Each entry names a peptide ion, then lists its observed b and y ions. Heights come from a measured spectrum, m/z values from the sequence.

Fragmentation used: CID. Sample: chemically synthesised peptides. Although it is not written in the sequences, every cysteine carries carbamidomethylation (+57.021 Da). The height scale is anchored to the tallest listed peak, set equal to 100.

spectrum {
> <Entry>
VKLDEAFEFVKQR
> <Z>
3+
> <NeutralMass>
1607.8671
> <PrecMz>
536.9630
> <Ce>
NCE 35
(228.171, 5)(b(2)) (303.178, 2)(y(2)) (339.208, 2)(y(5)²⁺)
(341.255, 2)(b(3)) (431.272, 3)(y(3)) (456.282, 1)(b(4))
(512.782, 4)(y(8)²⁺) (530.341, 4)(y(4)) (577.304, 9)(y(9)²⁺)
(634.817, 16)(y(10)²⁺) (677.409, 2)(y(5)) (691.359, 100)(y(11)²⁺)
(755.407, 4)(y(12)²⁺) (806.452, 1)(y(6)) (932.472, 1)(b(8))
}

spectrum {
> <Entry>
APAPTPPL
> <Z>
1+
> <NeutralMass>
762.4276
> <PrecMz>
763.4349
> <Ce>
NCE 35
(229.155, 9)(y(2)) (240.134, 1)(b(3)) (326.207, 100)(y(3))
(337.187, 2)(b(4)) (427.255, 2)(y(4)) (438.235, 17)(b(5))
(524.308, 38)(y(5)) (535.287, 2)(b(6)) (595.345, 16)(y(6))
(632.340, 6)(b(7)) (692.398, 4)(y(7))
}

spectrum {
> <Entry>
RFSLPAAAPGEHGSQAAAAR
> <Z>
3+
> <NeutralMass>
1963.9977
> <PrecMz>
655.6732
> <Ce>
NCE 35
(246.156, 1)(y(2)) (301.176, 2)(b(5)²⁺) (317.193, 3)(y(3))
(372.214, 7)(b(7)²⁺) (388.230, 4)(y(4)) (407.732, 3)(b(8)²⁺)
(434.723, 21)(y(9)²⁺) (459.267, 7)(y(5)) (499.244, 3)(y(10)²⁺)
(504.293, 7)(b(4)) (527.755, 4)(y(11)²⁺) (549.291, 2)(b(11)²⁺)
(576.281, 93)(y(12)²⁺) (587.326, 8)(y(6)) (611.800, 11)(y(13)²⁺)
(617.820, 14)(b(12)²⁺) (646.331, 14)(b(13)²⁺) (647.318, 5)(y(14)²⁺)
(672.383, 12)(b(6)) (674.358, 17)(y(7)) (689.847, 4)(b(14)²⁺)
(731.379, 70)(y(8)) (743.420, 23)(b(7)) (753.876, 7)(b(15)²⁺)
(787.905, 10)(y(17)²⁺) (789.395, 8)(b(16)²⁺) (814.457, 100)(b(8))
(824.913, 9)(b(17)²⁺) (860.432, 9)(b(18)²⁺) (868.438, 22)(y(9))
(895.950, 9)(b(19)²⁺) (904.956, 6)(y(19)²⁺) (968.531, 3)(b(10))
(997.481, 4)(y(10)) (1054.502, 6)(y(11)) (1097.574, 25)(b(11))
(1151.555, 17)(y(12)) (1222.592, 1)(y(13))
}

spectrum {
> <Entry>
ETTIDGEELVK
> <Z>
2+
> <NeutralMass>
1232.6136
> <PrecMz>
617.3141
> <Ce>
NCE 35
(231.098, 2)(b(2)) (246.181, 5)(y(2)) (332.145, 2)(b(3))
(359.265, 4)(y(3)) (445.229, 14)(b(4)) (451.745, 2)(y(8)²⁺)
(488.308, 11)(y(4)) (502.269, 8)(y(9)²⁺) (560.256, 4)(b(5))
(674.372, 43)(y(6)) (789.399, 100)(y(7)) (902.483, 12)(y(8))
(988.447, 1)(b(9)) (1003.531, 15)(y(9)) (1087.515, 6)(b(10))
}

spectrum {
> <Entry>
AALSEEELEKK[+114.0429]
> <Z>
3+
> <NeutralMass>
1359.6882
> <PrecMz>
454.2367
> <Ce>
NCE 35
(143.081, 7)(b(2)) (256.166, 8)(b(3)) (261.156, 4)(y(1))
(316.192, 3)(y(4)²⁺) (343.198, 6)(b(4)) (389.251, 4)(y(2))
(445.235, 8)(y(6)²⁺) (472.240, 2)(b(5)) (509.756, 10)(y(7)²⁺)
(518.293, 5)(y(3)) (550.777, 2)(b(10)²⁺) (553.272, 55)(y(8)²⁺)
(601.283, 9)(b(6)) (609.814, 100)(y(9)²⁺) (631.377, 4)(y(4))
(645.333, 10)(y(10)²⁺) (730.325, 2)(b(7)) (760.420, 1)(y(5))
}